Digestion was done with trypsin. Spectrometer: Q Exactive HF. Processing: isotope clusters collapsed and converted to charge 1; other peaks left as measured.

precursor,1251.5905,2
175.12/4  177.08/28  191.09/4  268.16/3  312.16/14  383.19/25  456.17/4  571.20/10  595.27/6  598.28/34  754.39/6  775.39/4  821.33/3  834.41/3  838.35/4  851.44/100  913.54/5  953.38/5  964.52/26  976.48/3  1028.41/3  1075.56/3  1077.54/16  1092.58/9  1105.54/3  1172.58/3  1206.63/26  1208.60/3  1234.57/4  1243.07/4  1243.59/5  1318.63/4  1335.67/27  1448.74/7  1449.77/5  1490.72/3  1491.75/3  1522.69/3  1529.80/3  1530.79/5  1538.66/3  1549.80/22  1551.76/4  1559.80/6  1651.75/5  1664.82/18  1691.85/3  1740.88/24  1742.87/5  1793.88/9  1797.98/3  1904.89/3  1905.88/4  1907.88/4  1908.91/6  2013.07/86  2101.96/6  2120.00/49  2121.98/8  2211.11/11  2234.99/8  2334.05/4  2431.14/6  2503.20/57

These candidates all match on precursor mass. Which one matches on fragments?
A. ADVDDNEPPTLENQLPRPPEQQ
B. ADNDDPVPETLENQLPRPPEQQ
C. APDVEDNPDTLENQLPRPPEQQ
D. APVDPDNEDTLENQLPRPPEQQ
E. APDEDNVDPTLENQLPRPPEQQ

APVDPDNEDTLENQLPRPPEQQ, labeled D.

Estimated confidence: secure
Peak assignments:
598.28,y_5
754.39,y_6
851.44,y_7
964.52,y_8
1092.58,y_9
1206.63,y_10
1335.67,y_11
1448.74,y_12
1549.80,y_13
775.39,y_13++
1664.82,y_14
1793.88,y_15
1907.88,y_16
2120.00,y_18
2234.99,y_19
2334.05,y_20
2431.14,y_21
268.16,b_3
383.19,b_4
595.27,b_6
838.35,b_8
953.38,b_9
1538.66,b_14
1651.75,b_15
1904.89,b_17
834.41,y_7-NH3
1075.56,y_9-NH3
1318.63,y_11-NH3
2101.96,y_18-H2O
821.33,b_8-NH3
1105.54,b_20-H2O++
1243.07,parent-NH3++
312.16,int(PVD)
456.17,int(PDNE)
571.20,int(PDNED)
1905.88,b_17 isotope